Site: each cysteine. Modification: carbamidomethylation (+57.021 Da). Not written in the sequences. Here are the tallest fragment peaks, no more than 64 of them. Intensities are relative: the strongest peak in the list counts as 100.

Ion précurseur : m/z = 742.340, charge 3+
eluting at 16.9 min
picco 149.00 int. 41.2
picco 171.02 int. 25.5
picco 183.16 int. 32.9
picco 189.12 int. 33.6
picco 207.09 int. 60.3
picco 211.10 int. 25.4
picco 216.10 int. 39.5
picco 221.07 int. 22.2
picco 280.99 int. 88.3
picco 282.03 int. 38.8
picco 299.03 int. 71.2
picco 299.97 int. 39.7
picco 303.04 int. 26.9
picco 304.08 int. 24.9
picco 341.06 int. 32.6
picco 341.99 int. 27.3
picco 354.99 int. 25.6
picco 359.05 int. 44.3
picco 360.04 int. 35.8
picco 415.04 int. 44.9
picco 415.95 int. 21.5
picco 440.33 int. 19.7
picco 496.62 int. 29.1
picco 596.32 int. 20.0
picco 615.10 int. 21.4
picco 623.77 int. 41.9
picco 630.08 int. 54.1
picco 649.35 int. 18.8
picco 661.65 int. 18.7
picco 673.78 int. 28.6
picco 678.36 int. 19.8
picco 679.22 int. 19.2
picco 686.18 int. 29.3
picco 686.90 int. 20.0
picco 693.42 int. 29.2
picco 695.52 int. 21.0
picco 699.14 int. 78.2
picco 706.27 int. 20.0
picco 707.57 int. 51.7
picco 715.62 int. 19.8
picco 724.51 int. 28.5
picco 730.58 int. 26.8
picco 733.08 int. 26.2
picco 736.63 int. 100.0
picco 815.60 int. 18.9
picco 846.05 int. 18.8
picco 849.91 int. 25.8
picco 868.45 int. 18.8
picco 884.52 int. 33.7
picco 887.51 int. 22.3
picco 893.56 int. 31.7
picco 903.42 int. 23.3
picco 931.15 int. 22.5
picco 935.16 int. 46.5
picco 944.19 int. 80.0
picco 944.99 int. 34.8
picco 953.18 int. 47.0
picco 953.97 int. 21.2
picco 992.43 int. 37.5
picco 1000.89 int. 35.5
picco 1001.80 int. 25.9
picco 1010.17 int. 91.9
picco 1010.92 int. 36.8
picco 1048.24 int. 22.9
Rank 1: LPSSSPHSQAPSGHTASSSTNTS
Match confidence: 0.80
Neutral mass: 2223.998 Da
Interpreted peaks: 183.16: a(2), 207.09: y(2), 211.10: b(2), 303.04: y(3)-H2O, 496.62: y(10)++ or b(10)++, 596.32: y(6), 673.78: b(21)+++, 678.36: a(7), 686.18: b(14)++, 706.27: b(7), 707.57: b(22)+++, 815.60: b(17)++, 849.91: b(18)-H2O++, 903.42: b(9)-H2O, 953.18: b(20)++, 992.43: y(10) or b(10), 1010.17: b(21)++

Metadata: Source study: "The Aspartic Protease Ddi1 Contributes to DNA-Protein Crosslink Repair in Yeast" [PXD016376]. Sample source (organism): Saccharomyces cerevisiae. Recorded for this sample: material: chromatin fraction. The digestion used trypsin. Instrument: Orbitrap Fusion; fragmentation: HCD. MS2 resolution: low (0.5 m/z tolerance).